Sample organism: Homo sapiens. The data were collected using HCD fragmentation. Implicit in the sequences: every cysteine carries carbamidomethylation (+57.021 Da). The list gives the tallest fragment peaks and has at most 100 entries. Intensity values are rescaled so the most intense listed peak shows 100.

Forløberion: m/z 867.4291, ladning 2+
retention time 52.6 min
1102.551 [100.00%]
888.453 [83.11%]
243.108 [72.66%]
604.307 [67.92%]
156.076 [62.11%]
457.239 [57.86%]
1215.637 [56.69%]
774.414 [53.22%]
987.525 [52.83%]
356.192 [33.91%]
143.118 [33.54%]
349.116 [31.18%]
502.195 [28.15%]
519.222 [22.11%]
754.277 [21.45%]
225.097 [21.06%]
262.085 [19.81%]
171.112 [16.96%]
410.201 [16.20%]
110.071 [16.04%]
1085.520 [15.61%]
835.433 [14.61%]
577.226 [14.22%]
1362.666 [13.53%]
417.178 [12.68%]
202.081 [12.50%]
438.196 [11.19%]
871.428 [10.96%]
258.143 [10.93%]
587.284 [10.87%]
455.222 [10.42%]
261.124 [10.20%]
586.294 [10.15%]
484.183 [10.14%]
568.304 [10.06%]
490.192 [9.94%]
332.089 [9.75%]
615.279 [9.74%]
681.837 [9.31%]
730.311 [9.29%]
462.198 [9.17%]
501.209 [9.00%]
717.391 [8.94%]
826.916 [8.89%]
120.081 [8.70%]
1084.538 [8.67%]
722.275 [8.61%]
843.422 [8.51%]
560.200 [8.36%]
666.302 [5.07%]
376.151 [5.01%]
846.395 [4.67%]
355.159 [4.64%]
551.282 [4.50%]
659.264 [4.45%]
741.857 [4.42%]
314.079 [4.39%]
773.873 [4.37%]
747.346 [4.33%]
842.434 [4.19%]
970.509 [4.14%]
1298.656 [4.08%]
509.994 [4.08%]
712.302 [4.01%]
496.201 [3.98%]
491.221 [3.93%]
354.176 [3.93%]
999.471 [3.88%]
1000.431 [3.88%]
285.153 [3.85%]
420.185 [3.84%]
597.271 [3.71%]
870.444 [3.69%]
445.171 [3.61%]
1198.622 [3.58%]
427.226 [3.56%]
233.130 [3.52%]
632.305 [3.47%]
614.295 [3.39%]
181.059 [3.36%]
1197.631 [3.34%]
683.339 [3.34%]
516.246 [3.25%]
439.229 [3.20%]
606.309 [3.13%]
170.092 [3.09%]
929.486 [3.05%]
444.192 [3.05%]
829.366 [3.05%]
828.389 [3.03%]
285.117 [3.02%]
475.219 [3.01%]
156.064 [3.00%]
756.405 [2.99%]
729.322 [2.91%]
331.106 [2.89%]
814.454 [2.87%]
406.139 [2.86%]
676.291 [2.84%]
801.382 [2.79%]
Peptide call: GISNM(+15.99)LDVNGLFTLSH [99%]
Matched intensity: 81%
Bonds covered: 14 of 15
Assignments:
ion	m/z
Imm-H	110.071
Imm-F	120.081
a2	143.118
y1	156.076
b2	171.112
internal SN	202.081
y2-H2O	225.097
internal M(+15.99)L-CO	233.130
y2	243.108
b3	258.143
internal M(+15.99)L	261.124
internal NM(+15.99)	262.085
internal NGL	285.153
internal SNM(+15.99)-H2O	331.106
internal SNM(+15.99)	349.116
b4-H2O	354.176
b4-NH3	355.159
y3	356.192
internal M(+15.99)LD	376.151
y4-H2O	439.229
b5-CH4SO	455.222
y4	457.239
internal ISNM(+15.99)	462.198
internal M(+15.99)LDV	475.219
internal NM(+15.99)LD	490.192
b5-H2O	501.209
b5-NH3	502.195
b5	519.222
b6-CH4SO	568.304
y5-H2O	586.294
y5	604.307
b6-H2O	614.295
b6-NH3	615.279
b6	632.305
y12++	681.837
b7-CH4SO	683.339
y6	717.391
b7-H2O	729.322
b7-NH3	730.311
y7-H2O	756.405
y7	774.414
b8-H2O	828.389
b8-NH3	829.366
parent-CH4SO++	835.433
b8	846.395
y8-H2O	870.444
y8-NH3	871.428
y8	888.453
y9	987.525
b10-NH3	1000.431
y10-H2O	1084.538
y10-NH3	1085.520
y10	1102.551
y11-H2O	1197.631
y11	1215.637
y12	1362.666